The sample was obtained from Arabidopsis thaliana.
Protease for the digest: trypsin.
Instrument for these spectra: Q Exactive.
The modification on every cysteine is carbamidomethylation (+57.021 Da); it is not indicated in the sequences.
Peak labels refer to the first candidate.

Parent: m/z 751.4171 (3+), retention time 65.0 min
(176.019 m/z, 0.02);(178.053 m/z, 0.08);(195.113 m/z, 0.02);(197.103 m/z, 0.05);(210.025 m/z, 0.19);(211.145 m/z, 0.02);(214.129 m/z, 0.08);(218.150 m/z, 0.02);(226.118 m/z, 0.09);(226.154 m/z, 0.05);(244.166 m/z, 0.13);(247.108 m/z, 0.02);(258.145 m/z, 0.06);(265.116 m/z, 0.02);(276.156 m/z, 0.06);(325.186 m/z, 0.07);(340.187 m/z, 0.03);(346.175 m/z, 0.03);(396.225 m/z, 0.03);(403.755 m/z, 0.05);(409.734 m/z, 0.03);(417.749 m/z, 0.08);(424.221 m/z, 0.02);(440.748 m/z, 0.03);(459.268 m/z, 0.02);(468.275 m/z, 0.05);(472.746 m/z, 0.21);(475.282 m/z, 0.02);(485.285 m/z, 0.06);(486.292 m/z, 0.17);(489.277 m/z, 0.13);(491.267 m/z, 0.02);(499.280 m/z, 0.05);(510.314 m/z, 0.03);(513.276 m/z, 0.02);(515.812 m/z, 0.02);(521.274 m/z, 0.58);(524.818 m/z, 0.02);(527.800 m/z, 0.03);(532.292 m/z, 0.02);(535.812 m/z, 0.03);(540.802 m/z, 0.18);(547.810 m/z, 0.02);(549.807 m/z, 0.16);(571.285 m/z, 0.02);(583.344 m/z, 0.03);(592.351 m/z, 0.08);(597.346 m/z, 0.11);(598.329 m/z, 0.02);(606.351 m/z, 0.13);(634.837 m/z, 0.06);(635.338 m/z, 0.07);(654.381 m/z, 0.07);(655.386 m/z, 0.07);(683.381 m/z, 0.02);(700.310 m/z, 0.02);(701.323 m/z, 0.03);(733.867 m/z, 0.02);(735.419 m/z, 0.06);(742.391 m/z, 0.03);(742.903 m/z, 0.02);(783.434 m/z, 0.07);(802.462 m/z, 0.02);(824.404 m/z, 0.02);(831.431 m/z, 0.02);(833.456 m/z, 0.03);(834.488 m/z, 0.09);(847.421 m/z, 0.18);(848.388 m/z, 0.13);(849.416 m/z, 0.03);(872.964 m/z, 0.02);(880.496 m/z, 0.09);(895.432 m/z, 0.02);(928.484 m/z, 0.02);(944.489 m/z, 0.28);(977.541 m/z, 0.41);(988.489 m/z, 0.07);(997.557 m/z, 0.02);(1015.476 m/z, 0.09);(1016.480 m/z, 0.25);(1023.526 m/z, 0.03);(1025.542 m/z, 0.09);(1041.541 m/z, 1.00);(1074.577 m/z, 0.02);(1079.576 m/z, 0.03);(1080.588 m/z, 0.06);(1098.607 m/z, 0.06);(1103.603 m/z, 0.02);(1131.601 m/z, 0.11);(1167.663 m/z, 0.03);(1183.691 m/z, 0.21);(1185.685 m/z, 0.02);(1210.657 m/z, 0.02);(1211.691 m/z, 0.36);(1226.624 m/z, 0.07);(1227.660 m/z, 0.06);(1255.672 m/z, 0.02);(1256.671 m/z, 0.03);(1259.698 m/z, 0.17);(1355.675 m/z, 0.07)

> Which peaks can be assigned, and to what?
195.113: int. PP, 197.103: b2-NH3, 211.145: int. IP, 214.129: b2, 218.150: y2, 226.118: int. PQ, 226.154: int. PK, 247.108: int. YT-H2O, 258.145: int. KE, 265.116: int. YT, 325.186: int. PQV, 396.225: int. APQV, 417.749: b8^2, 424.221: y7^2, 440.748: y8-CH4SO^2, 472.746: y8^2, 489.277: y9-CH4SO^2, 499.280: b9^2, 510.314: b5, 521.274: y9^2, 540.802: b10-H2O^2, 549.807: b10^2, 597.346: b11-H2O^2, 606.351: b11^2, 735.419: b7, 783.434: y7-CH4SO, 834.488: b8, 880.496: b16^2, 944.489: y8, 977.541: y9-CH4SO, 997.557: b9, 1023.526: y9-H2O, 1041.541: y9, 1080.588: b10-H2O, 1098.607: b10, 1183.691: a11, 1211.691: b11, 1255.672: y11, 1256.671: y11 iso1

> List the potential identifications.
1) GRPKAPQVYTIPPPKEQM(+15.99)AK (90%)

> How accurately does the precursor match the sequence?
The calculated value is m/z 751.4122, and the resulting error is +6.5 ppm.

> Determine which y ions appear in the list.
y2, y7, y8, y9 and y11.